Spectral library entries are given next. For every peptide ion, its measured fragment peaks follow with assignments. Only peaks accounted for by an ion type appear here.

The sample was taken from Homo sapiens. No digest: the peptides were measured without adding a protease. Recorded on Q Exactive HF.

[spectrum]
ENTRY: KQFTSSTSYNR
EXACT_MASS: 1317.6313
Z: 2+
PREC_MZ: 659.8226
# MZ;Rel. Int.;label
101.071;180;imm(Q)
101.107;142;a1
112.087;52;imm(R-NH3)
120.080;40;imm(F)
136.075;32;imm(Y)
175.118;111;y1
189.086;29;internal TS
239.149;291;b2-H2O
240.133;284;b2-NH3
248.139;49;internal QF-CO
257.160;147;b2
272.133;22;y2-NH3
276.134;58;internal QF
289.162;24;y2
386.217;56;b3-H2O
387.201;53;b3-NH3
404.225;96;b3
452.225;43;y3
539.257;67;y4
586.768;141;y10-H2O++
640.302;117;y5
650.818;108;prec-H2O++
651.310;229;prec-NH3++
727.334;174;y6
814.365;308;y7
897.401;38;y8-H2O
915.415;419;y8
1044.467;52;y9-H2O
1062.482;1000;y9
1172.517;55;y10-H2O
1173.507;140;y10-NH3
1190.539;415;y10
Estimated probability: 0.99